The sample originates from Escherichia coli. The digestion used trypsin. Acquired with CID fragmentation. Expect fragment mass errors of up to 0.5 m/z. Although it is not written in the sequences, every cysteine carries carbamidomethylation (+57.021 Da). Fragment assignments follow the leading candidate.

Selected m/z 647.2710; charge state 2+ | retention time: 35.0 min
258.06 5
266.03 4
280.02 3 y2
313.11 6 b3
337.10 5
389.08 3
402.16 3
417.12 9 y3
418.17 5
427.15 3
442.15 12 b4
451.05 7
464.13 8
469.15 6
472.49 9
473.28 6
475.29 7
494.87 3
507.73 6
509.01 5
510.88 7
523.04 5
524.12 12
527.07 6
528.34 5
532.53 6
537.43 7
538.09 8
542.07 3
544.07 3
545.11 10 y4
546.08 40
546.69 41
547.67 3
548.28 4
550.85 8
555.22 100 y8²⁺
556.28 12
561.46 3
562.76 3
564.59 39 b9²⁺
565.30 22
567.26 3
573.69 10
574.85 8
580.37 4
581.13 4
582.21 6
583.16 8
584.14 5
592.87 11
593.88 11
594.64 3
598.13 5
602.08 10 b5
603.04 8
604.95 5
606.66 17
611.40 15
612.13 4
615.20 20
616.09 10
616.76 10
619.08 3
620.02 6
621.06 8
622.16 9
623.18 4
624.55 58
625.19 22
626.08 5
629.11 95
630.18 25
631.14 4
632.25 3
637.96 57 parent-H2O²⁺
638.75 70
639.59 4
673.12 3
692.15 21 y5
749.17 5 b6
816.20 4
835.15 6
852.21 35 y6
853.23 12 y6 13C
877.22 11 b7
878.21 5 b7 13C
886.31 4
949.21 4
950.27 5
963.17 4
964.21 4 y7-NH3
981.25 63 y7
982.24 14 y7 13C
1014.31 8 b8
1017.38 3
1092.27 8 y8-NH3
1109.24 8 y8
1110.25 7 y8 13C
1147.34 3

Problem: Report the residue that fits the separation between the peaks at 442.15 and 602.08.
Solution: Gap 159.93: cysteine (C) with carbamidomethylation, residue mass 160.03.

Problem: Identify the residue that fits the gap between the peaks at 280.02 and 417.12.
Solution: It works out to 137.10, which fits histidine (H) (residue mass 137.06).

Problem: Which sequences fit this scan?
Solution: ALQECM(+15.99)QHNF
Match confidence: high, 99%